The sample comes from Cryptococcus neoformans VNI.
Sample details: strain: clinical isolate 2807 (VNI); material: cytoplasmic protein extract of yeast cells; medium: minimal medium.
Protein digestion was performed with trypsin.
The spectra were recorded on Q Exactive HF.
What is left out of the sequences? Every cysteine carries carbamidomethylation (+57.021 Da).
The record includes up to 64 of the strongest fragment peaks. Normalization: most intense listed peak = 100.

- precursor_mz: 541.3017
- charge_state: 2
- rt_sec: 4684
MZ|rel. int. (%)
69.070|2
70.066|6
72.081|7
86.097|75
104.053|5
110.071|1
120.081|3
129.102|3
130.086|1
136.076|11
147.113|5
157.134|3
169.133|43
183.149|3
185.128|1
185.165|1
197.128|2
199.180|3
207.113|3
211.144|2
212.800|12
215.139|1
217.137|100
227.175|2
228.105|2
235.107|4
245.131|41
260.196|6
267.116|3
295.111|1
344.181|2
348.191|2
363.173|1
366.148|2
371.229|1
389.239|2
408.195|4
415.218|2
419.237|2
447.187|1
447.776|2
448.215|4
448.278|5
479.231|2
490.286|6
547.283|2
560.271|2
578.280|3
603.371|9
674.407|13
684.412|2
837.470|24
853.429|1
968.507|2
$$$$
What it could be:
1. IMYALTEIK 99%
Formula: C50H84N10O14S | Calculated mass: 1080.5889 Da | Mass error: -0.1 ppm | Taxon: Cryptococcus neoformans | Neutral mass: 1080.589 Da | Residues whose order the peaks leave open: none
Fragment ions: 147.113 y1+, 260.196 y2+, 389.239 y3+, 490.286 y4+, 603.371 y5+, 674.407 y6+, 837.470 y7+, 419.237 y7++, 968.507 y8+, 245.131 b2+, 408.195 b3+, 479.231 b4+, 129.102 y1-H2O+, 130.086 y1-NH3+, 371.229 y3-H2O+, 217.137 a2+, 157.134 internal-AL-CO, 185.128 internal-AL, 197.128 internal-LT-H2O, 207.113 internal-YA-CO, 215.139 internal-LT, 235.107 internal-YA, 267.116 internal-MY-CO, 295.111 internal-MY, 344.181 internal-LTE, 348.191 internal-YAL, 366.148 internal-MYA, 415.218 internal-ALTE, 86.097 immonium L/I, 104.053 immonium M, 136.076 immonium Y